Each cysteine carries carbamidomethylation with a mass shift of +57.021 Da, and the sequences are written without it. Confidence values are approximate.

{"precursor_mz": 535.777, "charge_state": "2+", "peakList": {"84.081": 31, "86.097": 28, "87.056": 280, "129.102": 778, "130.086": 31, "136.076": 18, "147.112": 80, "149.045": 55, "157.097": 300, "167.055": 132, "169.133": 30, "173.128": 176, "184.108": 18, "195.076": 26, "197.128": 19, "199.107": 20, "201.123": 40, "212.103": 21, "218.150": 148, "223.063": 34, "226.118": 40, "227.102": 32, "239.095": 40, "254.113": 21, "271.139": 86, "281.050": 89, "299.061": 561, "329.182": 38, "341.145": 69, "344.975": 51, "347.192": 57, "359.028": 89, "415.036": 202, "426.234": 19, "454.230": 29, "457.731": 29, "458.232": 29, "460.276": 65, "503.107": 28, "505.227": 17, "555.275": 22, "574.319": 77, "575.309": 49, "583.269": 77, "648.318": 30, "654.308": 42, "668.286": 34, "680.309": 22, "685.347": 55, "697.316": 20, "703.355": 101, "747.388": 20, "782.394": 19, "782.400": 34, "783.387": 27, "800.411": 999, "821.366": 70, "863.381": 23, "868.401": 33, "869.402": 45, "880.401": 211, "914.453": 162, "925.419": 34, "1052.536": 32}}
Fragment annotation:
147.112,y1
218.150,y2
347.192,y3
460.276,y4
574.319,y5
703.355,y6
800.411,y7
914.453,y8
457.731,y8 2+
157.097,b2
271.139,b3
130.086,y1-NH3
201.123,y2-NH3
329.182,y3-H2O
685.347,y6-H2O
782.400,y7-H2O
783.387,y7-NH3
254.113,b3-NH3
129.102,a2
184.108,NP-CO internal
199.107,PE-CO internal
212.103,NP internal
227.102,PE internal
341.145,NPE internal
454.230,PENL internal
583.269,PENLE internal
654.308,PENLEA internal
84.081,immonium K-NH3
86.097,immonium L/I
87.056,immonium N
458.232,y8 2+ M+1
ID: GVNPENLEAK - 99%
PTMs: none
Chemical formula: C45H75N13O17
Share of listed intensity explained: 62%
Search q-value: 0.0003
Protein: Thrombospondin type 3 repeat-containing protein (SAMN05444388_109118, A0A1M5S404)
Species: Flavobacterium johnsoniae
Observed mass: 1069.539 Da
Stretches of unproven order: G1-V2

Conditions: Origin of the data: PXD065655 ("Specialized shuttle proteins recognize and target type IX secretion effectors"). Derived from Flavobacterium johnsoniae. Conditions of this sample: strain: CJ1827 (streptomycin-resistant derivative of ATCC 17061); material: cell lysate; medium: Casitone Yeast Extract (CYE); extract: anti-GFP co-immunoprecipitation after DSSO cross-linking. Enzyme used for proteolysis: trypsin. Recorded on Q Exactive Plus. Fragments with a clear isotope pattern were recalculated as singly charged ions.